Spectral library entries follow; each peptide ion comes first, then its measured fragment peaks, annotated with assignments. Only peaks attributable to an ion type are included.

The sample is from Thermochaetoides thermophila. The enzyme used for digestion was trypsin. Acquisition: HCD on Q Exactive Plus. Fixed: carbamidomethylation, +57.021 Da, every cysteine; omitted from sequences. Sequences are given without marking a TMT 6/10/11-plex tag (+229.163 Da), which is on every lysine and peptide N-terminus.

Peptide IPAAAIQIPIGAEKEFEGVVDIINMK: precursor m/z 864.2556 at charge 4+
101.070 / 7 "immonium Q"
183.149 / 9 "int(IP-CO)"
211.143 / 6 "int(IP)"
230.169 / 14 "tag ion"
242.149 / 9 "int(IQ)"
343.253 / 11 "b1"
376.274 / 30 "y1"
507.314 / 16 "y2"
582.380 / 21 "b4"
621.357 / 49 "y3"
653.417 / 100 "b5"
734.442 / 30 "y4"
766.500 / 33 "b6"
847.526 / 14 "y5"
894.559 / 67 "b7"
962.548 / 20 "y6"
1007.642 / 32 "b8"
1061.622 / 9 "y7"
1090.596 / 8 "y15++"
1147.649 / 9 "b18++"
1215.678 / 13 "y18-NH3++"
1224.180 / 90 "y18++"
1304.235 / 11 "b21++"
Confidence: high, 99%

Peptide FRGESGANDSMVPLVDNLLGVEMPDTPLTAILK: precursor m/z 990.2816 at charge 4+
183.149 / 7 "int(PL-CO)"
211.144 / 8 "int(PL)"
213.087 / 8 "int(PD)"
230.170 / 8 "tag ion"
314.134 / 13 "int(PDT)"
376.274 / 35 "y1"
425.238 / 10 "int(PLVD)"
489.359 / 34 "y2"
539.280 / 10 "int(PLVDN)"
582.284 / 8 "b9++"
602.442 / 18 "y3"
625.800 / 12 "b10++"
652.366 / 7 "int(PLVDNL)"
673.480 / 18 "y4"
691.321 / 32 "b11++"
740.854 / 100 "b12++"
774.527 / 19 "y5"
845.922 / 30 "b14++"
895.456 / 16 "b15++"
952.969 / 30 "b16++"
984.665 / 31 "y7"
1009.991 / 58 "b17++"
1066.533 / 31 "b18++"
1123.076 / 13 "b19++"
1151.585 / 21 "b20++"
1201.123 / 9 "b21++"
1265.639 / 18 "b22++"
1297.791 / 60 "y10"
1331.161 / 8 "b23++"
1480.702 / 21 "b12"
Confidence: high, 99%

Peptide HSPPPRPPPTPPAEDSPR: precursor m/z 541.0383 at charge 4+
175.119 / 4 "y1"
230.170 / 8 "tag ion"
255.145 / 4 "y2-NH3"
333.529 / 24 "b7+++"
359.203 / 19 "y3"
365.880 / 8 "b8+++"
367.228 / 13 "b1"
386.184 / 19 "y7++"
434.711 / 60 "y8++"
436.250 / 6 "b2-H2O"
451.263 / 7 "b6++"
454.260 / 23 "b2"
474.229 / 10 "y4"
499.788 / 6 "b7++"
603.272 / 16 "y5"
638.361 / 47 "b10-H2O++"
647.366 / 79 "b10++"
674.309 / 30 "y6"
757.392 / 11 "y14++"
771.362 / 100 "y7"
805.918 / 12 "y15++"
868.415 / 21 "y8"
901.519 / 5 "b6"
Confidence: high, 99%